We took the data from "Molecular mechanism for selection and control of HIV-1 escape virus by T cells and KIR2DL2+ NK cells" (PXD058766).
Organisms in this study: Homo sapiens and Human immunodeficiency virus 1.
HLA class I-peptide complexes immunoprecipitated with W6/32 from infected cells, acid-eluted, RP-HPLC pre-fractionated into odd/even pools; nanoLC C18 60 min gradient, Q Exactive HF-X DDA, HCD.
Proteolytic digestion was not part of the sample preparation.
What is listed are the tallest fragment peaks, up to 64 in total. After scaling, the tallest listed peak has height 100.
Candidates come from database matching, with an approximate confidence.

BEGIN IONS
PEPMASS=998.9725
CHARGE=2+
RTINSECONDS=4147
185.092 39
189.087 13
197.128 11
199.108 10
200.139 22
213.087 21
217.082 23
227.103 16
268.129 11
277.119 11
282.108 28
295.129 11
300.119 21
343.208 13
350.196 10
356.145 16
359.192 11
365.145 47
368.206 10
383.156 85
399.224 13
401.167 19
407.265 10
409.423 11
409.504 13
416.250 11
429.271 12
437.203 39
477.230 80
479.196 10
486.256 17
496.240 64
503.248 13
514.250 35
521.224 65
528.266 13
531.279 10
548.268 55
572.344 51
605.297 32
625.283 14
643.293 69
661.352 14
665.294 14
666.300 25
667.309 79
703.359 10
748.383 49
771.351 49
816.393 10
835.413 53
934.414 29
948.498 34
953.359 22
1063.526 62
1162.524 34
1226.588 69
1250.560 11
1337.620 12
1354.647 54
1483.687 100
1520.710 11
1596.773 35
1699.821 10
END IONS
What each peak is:
185.092: a2+
189.087: int(ST)
200.139: int(AK)
213.087: b2+
217.082: int(SE)
282.108: b3-H2O+
300.119: b3+
359.192: int(SSLA)
383.156: b4-H2O+
399.224: int(PSTL)
401.167: b4+
477.230: y5+
486.256: a5+
496.240: b5-H2O+
514.250: b5+
528.266: int(PSTLE)
548.268: y6+
625.283: b6-H2O+
643.293: b6+
661.352: y7+
748.383: y8+
771.351: b7+
816.393: b15-NH3++
835.413: y9+
934.414: b8+
948.498: y10+
1063.526: y11+
1162.524: b10+
1226.588: y12+
1337.620: y13-NH3+
1354.647: y13+
1483.687: y14+
1520.710: b14+
1596.773: y15+
Candidate peptides:
* DPSTLEQYDLSSLAKSEGG | 99%
PTMs: none | Elemental formula: C84H133N21O35 | Precursor mass error: +1.6 ppm | Share of listed intensity explained: 67% | Bonds covered: 13 of 18 | Precursor neutral mass: 1995.930 Da